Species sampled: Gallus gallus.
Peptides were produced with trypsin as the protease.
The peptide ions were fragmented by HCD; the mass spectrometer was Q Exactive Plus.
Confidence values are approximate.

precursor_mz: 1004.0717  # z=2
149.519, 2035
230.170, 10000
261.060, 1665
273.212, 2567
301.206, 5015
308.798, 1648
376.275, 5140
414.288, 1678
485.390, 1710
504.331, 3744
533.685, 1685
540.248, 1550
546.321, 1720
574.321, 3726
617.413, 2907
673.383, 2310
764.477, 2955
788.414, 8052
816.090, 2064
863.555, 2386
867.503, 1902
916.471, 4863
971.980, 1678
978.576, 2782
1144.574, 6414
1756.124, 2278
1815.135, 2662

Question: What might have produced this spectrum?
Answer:
1. (tmt)-ALC(cam)VDQLDVFLQK(tmt) [almost certain, 99%]

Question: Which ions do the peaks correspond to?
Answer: 230.170 -> whole tag, 788.414 -> b5, 1144.574 -> b8, 376.275 -> y1, 301.206 -> b1, 916.471 -> b6, 504.331 -> y2, 574.321 -> b3, 764.477 -> y4, 617.413 -> y3, 978.576 -> y6, 273.212 -> a1, 863.555 -> y5, 673.383 -> b4, 546.321 -> a3, 414.288 -> b2

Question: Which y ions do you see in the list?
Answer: y1, y2, y3, y4, y5 and y6.